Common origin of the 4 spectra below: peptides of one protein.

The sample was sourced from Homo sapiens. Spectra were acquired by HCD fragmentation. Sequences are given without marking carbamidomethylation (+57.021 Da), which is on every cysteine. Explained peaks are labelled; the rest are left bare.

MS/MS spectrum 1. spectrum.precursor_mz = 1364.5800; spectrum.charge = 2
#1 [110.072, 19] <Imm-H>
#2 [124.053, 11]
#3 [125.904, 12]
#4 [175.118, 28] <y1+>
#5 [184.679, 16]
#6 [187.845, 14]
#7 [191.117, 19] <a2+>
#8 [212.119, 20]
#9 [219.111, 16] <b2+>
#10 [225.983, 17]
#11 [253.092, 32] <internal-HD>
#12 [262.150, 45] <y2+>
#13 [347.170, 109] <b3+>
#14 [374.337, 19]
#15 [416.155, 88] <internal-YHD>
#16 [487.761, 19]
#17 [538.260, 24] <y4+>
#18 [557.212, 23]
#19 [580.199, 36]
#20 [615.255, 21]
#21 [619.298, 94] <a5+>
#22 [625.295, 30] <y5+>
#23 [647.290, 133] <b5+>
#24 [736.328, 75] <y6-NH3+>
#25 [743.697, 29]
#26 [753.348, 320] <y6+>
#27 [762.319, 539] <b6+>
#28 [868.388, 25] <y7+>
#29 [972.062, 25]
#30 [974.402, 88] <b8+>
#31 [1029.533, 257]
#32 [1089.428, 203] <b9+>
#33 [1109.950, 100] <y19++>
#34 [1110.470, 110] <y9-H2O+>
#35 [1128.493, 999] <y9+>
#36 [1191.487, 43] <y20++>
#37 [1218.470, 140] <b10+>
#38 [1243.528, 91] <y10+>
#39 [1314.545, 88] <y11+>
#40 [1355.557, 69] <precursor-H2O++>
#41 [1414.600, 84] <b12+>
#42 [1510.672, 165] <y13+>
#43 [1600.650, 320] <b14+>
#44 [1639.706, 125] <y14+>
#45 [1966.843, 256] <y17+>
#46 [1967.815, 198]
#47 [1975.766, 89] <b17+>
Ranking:
  FAQYHDPDDEPVADPYDQSFESR (0.99)

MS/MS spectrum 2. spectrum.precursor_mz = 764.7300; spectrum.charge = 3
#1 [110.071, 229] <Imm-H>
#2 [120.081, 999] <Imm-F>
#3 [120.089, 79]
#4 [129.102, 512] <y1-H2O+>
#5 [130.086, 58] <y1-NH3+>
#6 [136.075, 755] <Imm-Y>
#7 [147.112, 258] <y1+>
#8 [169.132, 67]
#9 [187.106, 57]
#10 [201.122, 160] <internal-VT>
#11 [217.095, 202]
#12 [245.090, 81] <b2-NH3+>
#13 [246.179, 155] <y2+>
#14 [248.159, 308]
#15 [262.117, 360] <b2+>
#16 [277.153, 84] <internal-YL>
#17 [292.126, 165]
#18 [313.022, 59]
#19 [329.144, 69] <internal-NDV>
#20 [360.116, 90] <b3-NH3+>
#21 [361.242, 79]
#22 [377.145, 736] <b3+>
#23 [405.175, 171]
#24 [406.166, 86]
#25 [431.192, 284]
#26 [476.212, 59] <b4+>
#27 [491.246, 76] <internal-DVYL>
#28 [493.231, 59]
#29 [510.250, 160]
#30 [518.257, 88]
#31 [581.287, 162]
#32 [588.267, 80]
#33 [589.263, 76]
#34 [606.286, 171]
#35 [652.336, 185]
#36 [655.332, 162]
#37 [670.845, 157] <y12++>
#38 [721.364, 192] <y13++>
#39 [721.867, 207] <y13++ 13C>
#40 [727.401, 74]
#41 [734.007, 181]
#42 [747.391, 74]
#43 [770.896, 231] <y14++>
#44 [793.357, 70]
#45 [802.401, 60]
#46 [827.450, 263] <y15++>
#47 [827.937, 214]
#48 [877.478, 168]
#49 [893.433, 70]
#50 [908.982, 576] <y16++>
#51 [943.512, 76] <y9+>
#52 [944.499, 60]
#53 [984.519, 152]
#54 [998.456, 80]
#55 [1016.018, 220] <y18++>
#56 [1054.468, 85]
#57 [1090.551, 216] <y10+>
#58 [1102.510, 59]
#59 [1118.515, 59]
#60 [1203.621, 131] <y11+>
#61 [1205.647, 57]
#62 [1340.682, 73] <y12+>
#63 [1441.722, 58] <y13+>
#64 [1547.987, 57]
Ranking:
  FNDVYLVTHLM[+15.9949]GADLNNIVK (0.99)

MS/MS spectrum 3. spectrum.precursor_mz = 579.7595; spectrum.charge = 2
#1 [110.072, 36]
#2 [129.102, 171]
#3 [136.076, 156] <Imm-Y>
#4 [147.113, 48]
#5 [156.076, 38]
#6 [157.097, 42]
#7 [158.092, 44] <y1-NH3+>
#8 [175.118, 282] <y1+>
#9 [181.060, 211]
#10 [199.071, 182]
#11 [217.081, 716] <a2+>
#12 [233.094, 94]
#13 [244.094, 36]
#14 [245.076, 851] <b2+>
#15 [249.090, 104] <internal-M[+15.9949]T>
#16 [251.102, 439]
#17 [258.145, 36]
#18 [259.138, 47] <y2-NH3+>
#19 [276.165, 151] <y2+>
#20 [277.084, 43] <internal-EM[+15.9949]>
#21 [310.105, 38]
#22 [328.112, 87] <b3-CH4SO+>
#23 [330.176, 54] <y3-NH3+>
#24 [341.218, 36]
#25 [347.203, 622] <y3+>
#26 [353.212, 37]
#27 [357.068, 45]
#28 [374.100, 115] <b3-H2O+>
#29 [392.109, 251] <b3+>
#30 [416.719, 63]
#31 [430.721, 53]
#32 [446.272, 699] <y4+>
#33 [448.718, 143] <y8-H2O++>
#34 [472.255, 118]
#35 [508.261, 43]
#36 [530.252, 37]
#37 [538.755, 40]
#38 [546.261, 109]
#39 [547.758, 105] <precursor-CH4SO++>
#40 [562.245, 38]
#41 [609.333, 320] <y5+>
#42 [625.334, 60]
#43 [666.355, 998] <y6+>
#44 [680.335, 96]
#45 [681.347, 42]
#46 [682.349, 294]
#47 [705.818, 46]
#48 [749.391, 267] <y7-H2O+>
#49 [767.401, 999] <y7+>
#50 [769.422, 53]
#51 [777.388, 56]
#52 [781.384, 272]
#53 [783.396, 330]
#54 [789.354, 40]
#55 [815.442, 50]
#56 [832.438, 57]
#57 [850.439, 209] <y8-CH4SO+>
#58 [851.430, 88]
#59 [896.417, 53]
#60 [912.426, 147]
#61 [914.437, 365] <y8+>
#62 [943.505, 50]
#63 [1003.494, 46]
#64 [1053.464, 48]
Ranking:
  DEM[+15.9949]TGYVATR (0.99)

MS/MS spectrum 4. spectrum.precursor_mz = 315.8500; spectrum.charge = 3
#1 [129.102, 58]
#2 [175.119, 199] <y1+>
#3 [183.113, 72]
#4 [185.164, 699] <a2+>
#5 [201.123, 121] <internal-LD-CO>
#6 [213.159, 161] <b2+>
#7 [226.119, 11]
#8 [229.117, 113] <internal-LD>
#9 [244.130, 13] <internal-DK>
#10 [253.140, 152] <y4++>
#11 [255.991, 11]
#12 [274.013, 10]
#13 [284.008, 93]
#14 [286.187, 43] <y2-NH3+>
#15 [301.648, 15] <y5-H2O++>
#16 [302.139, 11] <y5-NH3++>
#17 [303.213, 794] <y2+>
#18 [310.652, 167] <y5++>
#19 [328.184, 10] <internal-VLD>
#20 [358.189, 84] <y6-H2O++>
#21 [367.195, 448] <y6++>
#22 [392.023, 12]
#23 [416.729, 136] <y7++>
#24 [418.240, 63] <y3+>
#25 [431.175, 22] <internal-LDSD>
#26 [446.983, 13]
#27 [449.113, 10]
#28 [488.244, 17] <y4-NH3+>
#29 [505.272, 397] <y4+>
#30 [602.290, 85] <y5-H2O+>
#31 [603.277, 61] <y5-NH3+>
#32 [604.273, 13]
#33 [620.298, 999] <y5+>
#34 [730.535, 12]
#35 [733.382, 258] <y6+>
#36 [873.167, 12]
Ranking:
  LVLDSDKR (0.99)

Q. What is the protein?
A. Mitogen-activated protein kinase 14 (MAPK14, Q16539).

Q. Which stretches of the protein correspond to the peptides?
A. FNDVYLVTHLMGADLNNIVK (99-118), DEMTGYVATR (177-186), LVLDSDKR (289-296), FAQYHDPDDEPVADPYDQSFESR (308-330).

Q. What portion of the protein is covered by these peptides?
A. 17% of the protein: 61 of 360 residues.